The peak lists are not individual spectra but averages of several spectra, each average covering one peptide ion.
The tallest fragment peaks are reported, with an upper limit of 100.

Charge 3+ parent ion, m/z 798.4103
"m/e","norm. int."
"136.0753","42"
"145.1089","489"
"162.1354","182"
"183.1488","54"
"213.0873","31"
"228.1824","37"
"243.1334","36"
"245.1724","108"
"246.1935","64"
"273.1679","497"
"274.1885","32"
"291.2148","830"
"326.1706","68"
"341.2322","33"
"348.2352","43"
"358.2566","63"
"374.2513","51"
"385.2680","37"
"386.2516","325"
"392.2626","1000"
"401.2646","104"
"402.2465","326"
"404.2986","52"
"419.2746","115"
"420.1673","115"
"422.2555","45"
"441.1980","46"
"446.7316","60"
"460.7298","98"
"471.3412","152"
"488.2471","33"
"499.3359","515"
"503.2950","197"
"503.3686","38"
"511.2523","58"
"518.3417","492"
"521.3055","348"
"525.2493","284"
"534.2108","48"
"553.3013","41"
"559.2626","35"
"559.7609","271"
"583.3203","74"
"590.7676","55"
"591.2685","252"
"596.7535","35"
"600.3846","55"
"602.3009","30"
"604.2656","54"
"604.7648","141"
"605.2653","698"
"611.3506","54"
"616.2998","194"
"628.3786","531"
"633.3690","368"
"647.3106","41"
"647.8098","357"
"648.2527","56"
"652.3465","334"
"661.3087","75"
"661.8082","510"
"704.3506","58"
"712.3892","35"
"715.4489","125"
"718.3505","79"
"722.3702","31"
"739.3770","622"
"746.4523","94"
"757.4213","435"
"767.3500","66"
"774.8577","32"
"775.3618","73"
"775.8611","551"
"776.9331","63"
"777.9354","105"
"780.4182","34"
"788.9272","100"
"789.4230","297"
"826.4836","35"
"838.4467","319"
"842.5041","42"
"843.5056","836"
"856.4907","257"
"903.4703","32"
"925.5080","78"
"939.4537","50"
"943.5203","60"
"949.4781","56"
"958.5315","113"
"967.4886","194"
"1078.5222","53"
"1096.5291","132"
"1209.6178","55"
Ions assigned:
cleaved tag 145.1089
y1-NH3 274.1885
y1 291.2148
internal-IDP 326.1706
y2-H2O 401.2646
y2-NH3 402.2465
y2 419.2746
b2 420.1673
y6^2 422.2555
internal-DPLD 441.1980
b5^2 460.7298
y3 518.3417
b6^2 525.2493
b3 534.2108
internal-PLDVQ 553.3013
b7-NH3^2 596.7535
b7^2 605.2653
y4 633.3690
b4 648.2527
b8^2 661.8082
b9^2 718.3505
y5 746.4523
b10-NH3^2 767.3500
b10^2 775.8611
y6-NH3 826.4836
y6 843.5056
y7 958.5315
Suggested sequence: [+144.1021]-C[+57.0215]DNNK[+144.1021]EC[+57.0215]LIDPLDVQK[+144.1021]
Probability: 99%
Molecular formula: C92[13C]9H169N26[15N]3O33S2
Calculated mass: 2392.2092 Da
Share of listed intensity explained: 40%
Cleavages seen: 14 of 15
Source protein: Surface protein P113 (P113, Q8ILP3)
Order not fixed by the main ion series: C1-D2

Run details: The sample derives from Plasmodium falciparum. Spectra were acquired by HCD fragmentation.